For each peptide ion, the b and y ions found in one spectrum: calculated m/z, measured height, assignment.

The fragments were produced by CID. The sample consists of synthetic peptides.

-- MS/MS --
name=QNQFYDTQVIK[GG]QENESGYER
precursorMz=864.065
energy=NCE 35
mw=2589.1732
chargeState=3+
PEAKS
(243.109 1.0) b2+|(304.162 8.0) y2+|(371.167 13.0) b3+|(427.686 1.0) y7++
(467.225 9.0) y3+|(518.236 5.0) b4+|(524.246 22.0) y4+|(556.236 6.0) y9++
(611.278 51.0) y5+|(677.305 100.0) y10++|(681.299 4.0) b5+|(733.847 51.0) y11++
(740.321 25.0) y6+|(783.381 12.0) y12++|(796.326 6.0) b6+|(804.394 5.0) b12++
(847.411 32.0) y13++|(854.364 34.0) y7+|(897.934 20.0) y14++|(925.937 5.0) b14++
(955.448 38.0) y15++|(983.406 33.0) y8+|(990.458 6.0) b15++|(1025.432 7.0) b8+
(1033.974 2.0) b16++|(1036.980 41.0) y16++|(1062.485 1.0) b17++|(1110.514 76.0) y17++
(1111.465 69.0) y9+|(1124.501 6.0) b9+|(1174.543 30.0) y18++|(1208.538 3.0) b19++
(1231.565 3.0) y19++|(1237.585 8.0) b10+|(1353.603 11.0) y10+|(1466.687 4.0) y11+
(1565.755 1.0) y12+

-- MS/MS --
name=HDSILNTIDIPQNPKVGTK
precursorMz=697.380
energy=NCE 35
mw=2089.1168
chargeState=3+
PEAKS
(253.093 6.4) b2+|(305.182 4.3) y3+|(340.125 6.4) b3+|(372.224 2.1) y7++
(391.196 8.5) b7++|(404.250 8.5) y4+|(436.253 2.1) y8++|(447.738 2.1) b8++
(453.209 6.4) b4+|(484.780 46.8) y9++|(505.251 8.5) b9++|(532.345 8.5) y5+
(541.322 61.7) y10++|(561.793 4.3) b10++|(566.293 14.9) b5+|(598.835 14.9) y11++
(610.320 8.5) b11++|(629.398 25.5) y6+|(655.377 14.9) y12++|(674.349 10.6) b12++
(680.336 40.4) b6+|(731.370 4.3) b13++|(743.441 17.0) y7+|(762.923 17.0) y14++
(779.897 4.3) b14++|(781.384 19.2) b7+|(819.465 21.3) y15++|(843.944 6.4) b15++
(871.500 25.5) y8+|(876.007 6.4) y16++|(893.478 12.8) b16++|(894.468 12.8) b8+
(919.523 40.4) y17++|(921.989 8.5) b17++|(968.552 100.0) y9+|(972.513 6.4) b18++
(977.036 25.5) y18++|(1009.495 55.3) b9+|(1081.636 8.5) y10+|(1122.579 29.8) b10+
(1196.663 17.0) y11+

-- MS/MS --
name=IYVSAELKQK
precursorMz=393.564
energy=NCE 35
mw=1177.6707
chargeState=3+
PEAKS
(258.679 2.0) y4++|(277.155 9.0) b2+|(358.719 1.0) y6++|(376.223 1.0) b3+
(402.235 3.0) y7++|(403.266 2.0) y3+|(451.769 100.0) y8++|(533.301 24.0) y9++
(534.292 17.0) b5+

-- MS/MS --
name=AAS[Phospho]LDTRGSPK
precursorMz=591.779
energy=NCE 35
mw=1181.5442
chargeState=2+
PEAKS
(244.166 41.0) y2+|(272.664 10.0) y5++|(310.080 10.0) b3+|(323.188 13.0) y6++
(331.198 9.0) y3+|(380.701 3.0) y7++|(388.219 8.0) y4+|(398.173 7.0) b7++
(423.164 3.0) b4+|(426.684 3.0) b8++|(437.243 56.0) y8++|(470.200 12.0) b9++
(518.727 10.0) b10++|(520.742 100.0) y9++|(538.191 46.0) b5+|(556.261 16.0) y10++
(639.239 7.0) b6+|(645.368 68.0) y6+|(760.395 30.0) y7+|(795.340 8.0) b7+
(852.361 7.0) b8+|(873.479 31.0) y8+|(939.393 22.0) b9+|(1036.446 4.0) b10+
(1040.477 2.0) y9+

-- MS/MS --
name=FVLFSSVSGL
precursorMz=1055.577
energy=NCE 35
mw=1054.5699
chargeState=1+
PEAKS
(360.228 5.5) b3+|(375.224 3.6) y4+|(462.256 7.3) y5+|(507.297 9.1) b4+
(549.288 32.7) y6+|(594.329 18.2) b5+|(681.361 34.5) b6+|(696.356 49.1) y7+
(780.429 100.0) b7+|(809.440 56.3) y8+|(867.461 56.3) b8+|(908.509 3.6) y9+
(924.483 61.8) b9+

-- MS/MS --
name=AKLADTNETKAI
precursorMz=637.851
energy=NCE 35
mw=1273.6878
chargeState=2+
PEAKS
(200.139 9.0) b2+|(203.139 4.0) y2+|(313.223 12.0) b3+|(331.234 7.0) y3+
(384.261 13.0) b4+|(432.282 16.0) y4+|(446.225 2.0) y8++|(472.738 2.0) b9++
(481.743 2.0) y9++|(499.287 34.0) b5+|(536.785 23.0) b10++|(538.285 2.0) y10++
(561.324 4.0) y5+|(572.304 100.0) b11++|(600.335 5.0) b6+|(602.333 7.0) y11++
(675.367 5.0) y6+|(714.378 4.0) b7+|(776.415 34.0) y7+|(843.421 19.0) b8+
(891.442 20.0) y8+|(944.468 44.0) b9+|(962.479 26.0) y9+|(1072.563 17.0) b10+
(1075.563 44.0) y10+